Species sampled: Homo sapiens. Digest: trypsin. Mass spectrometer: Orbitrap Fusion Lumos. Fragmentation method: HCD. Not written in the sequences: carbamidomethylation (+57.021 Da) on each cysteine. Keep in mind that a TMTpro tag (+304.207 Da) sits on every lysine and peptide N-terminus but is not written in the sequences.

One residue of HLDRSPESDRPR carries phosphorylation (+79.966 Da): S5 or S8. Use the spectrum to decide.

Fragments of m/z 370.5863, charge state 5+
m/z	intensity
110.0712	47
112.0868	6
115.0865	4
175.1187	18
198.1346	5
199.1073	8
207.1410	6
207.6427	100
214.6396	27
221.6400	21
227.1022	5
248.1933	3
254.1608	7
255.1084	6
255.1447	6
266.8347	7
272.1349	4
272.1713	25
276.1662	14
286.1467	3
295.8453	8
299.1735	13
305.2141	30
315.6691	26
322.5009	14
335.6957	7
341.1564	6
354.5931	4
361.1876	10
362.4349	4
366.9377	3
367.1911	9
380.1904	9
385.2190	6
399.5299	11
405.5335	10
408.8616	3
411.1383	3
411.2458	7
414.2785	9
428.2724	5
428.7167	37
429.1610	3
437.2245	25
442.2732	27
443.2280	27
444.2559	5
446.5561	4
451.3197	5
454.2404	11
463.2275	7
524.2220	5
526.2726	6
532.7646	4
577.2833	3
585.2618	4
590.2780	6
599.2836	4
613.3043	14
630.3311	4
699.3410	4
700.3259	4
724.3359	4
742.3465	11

S5, not S8, is consistent with y_5 2+ at 315.6691, y_6 2+ at 380.1904 and y_7 2+ at 428.7167. The peptide is HLDRS(+79.97)PESDRPR; the site is S5.

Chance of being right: 99%
What each peak is: 110.0712 imm H; 112.0868 imm R-NH3; 175.1187 y_1; 199.1073 int. PE-CO; 214.6396 y_3 2+; 221.6400 b_1 2+; 227.1022 int. PE; 254.1608 y_2-H2O; 255.1447 y_2-NH3; 272.1349 int. DR; 272.1713 y_2; 276.1662 b_4 3+; 286.1467 y_7 3+; 305.2141 whole tag; 315.6691 y_5 2+; 335.6957 b_3 2+; 380.1904 y_6 2+; 385.2190 int. LDR; 411.2458 y_3-NH3; 414.2785 a_1; 428.2724 y_3; 428.7167 y_7 2+; 429.1610 int. PESD; 442.2732 b_1; 463.2275 y_8-H3PO4 2+; 526.2726 y_4-NH3; 585.2618 int. PESDR; 613.3043 y_5-NH3; 630.3311 y_5; 742.3465 y_6-NH3